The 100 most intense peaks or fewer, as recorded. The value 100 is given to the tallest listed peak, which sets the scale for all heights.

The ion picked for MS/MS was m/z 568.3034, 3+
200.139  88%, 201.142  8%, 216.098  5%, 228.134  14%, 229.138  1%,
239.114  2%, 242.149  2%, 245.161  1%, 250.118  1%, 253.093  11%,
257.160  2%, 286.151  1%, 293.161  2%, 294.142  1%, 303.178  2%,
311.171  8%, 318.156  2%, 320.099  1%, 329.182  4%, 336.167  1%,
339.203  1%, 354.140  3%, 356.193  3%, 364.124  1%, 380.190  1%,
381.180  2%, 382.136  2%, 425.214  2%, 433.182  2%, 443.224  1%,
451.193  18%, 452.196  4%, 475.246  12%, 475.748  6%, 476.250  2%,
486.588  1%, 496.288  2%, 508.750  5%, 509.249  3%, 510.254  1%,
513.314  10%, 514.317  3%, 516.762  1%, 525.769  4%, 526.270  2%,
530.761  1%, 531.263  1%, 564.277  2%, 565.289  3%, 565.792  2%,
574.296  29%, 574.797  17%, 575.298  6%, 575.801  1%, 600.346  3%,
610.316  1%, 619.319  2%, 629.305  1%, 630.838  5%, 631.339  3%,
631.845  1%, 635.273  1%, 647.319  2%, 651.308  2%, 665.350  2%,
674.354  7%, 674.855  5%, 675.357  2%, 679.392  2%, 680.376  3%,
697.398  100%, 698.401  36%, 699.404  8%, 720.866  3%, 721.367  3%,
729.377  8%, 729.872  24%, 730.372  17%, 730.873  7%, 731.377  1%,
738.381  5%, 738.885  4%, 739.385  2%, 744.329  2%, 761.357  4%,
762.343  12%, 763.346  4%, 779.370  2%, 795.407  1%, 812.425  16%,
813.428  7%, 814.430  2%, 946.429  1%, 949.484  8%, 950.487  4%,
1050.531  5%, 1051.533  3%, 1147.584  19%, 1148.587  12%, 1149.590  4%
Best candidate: [Carbamidomethyl]-GLQSLPTHDPSPLQR (favoured)
Observed mass: 1701.888 Da
Fragment assignments:
200.14 a2
201.14 a2 M+1
216.10 int(QS)
228.13 b2
229.14 b2 M+1
239.11 int(TH)
242.15 int(LQ)
253.09 int(HD)
257.16 y4(2+)
286.15 y2-NH3
303.18 y2
311.17 int(LQS-H2O)
318.16 int(PTH-H2O)
329.18 int(LQS)
336.17 int(PTH)
339.20 int(PLQ)
354.14 int(THD)
356.19 b3
425.21 b4-H2O
443.22 b4
451.19 int(PTHD)
452.20 int(PTHD) M+1
475.25 y8(2+)
475.75 y8(2+) M+1
476.25 y8(2+) M+2
496.29 y4-NH3
513.31 y4
514.32 y4 M+1
516.76 y9-H2O(2+)
525.77 y9(2+)
526.27 y9(2+) M+1
565.29 y10-H2O(2+)
565.79 y10-H2O(2+) M+1
574.30 y10(2+)
574.80 y10(2+) M+1
575.30 y10(2+) M+2
575.80 y10(2+) M+3
600.35 y5
630.84 y11(2+)
631.34 y11(2+) M+1
631.85 y11(2+) M+2
635.27 int(PTHDPS)
665.35 y12-H2O(2+)
674.35 y12(2+)
674.86 y12(2+) M+1
675.36 y12(2+) M+2
679.39 y6-H2O
680.38 y6-NH3
697.40 y6
698.40 y6 M+1
699.40 y6 M+2
729.38 y13-H2O(2+)
729.87 y13-NH3(2+)
730.37 y13-NH3(2+) M+1
730.87 y13-NH3(2+) M+2
731.38 y13-NH3(2+) M+3
738.38 y13(2+)
738.89 y13(2+) M+1
739.39 y13(2+) M+2
812.43 y7
813.43 y7 M+1
814.43 y7 M+2
949.48 y8
950.49 y8 M+1
1050.53 y9
1051.53 y9 M+1
1147.58 y10
1148.59 y10 M+1
1149.59 y10 M+2

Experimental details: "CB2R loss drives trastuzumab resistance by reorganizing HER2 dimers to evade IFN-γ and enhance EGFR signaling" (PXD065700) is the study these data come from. Species sampled: Homo sapiens. Cell lysis in GST buffer, co-immunoprecipitation (G-Sepharose or anti-HA beads), SDS-PAGE, in-gel trypsin digestion; nano Easy-nLC 1000 C18, 102-min gradient, Q Exactive DDA top 15; Mascot/Proteome Discoverer search. Recorded for this sample: strain: HEK293T; material: cells; genotype: HER2 overexpression. Digest: trypsin. Acquisition details: instrument Q Exactive, fragmentation HCD.